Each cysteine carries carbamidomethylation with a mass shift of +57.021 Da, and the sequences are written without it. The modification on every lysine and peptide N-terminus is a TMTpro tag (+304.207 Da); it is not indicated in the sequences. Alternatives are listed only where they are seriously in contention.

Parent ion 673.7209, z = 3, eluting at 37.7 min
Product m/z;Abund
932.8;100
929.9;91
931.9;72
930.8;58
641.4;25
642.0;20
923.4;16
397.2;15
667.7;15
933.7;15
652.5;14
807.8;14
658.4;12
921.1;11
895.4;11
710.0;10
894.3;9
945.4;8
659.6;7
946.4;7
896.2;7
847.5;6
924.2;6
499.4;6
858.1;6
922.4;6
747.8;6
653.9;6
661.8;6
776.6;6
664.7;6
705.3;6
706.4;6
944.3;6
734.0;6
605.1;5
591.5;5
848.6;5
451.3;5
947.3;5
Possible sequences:
#1 TFESSQIESVKR, probability 90%
Mods: only the fixed ones
Chemical formula: C76[13C]14H149N19[15N]4O28
Precursor error: +5.7 ppm
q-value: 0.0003
Protein: Zinc finger CCCH domain-containing protein 13 (ZC3H13, Q5T200)
Residues the ladder does not order: E3-I7, S9-K11
Assigned peaks: y4 2+ at 397.2, prec-H2O 3+ at 667.7, y10 2+ at 734.0, y4-NH3 at 776.6, y11 2+ at 807.8, y5 at 922.4, b11 2+ at 923.4

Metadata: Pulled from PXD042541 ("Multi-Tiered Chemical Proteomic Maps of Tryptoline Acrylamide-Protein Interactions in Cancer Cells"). The sample material stems from Homo sapiens. Conditions of this sample: strain: Ramos; material: cells. The proteins were cleaved with trypsin. The data were collected using CID fragmentation. Low-resolution MS/MS; allow 0.5 m/z on fragment masses.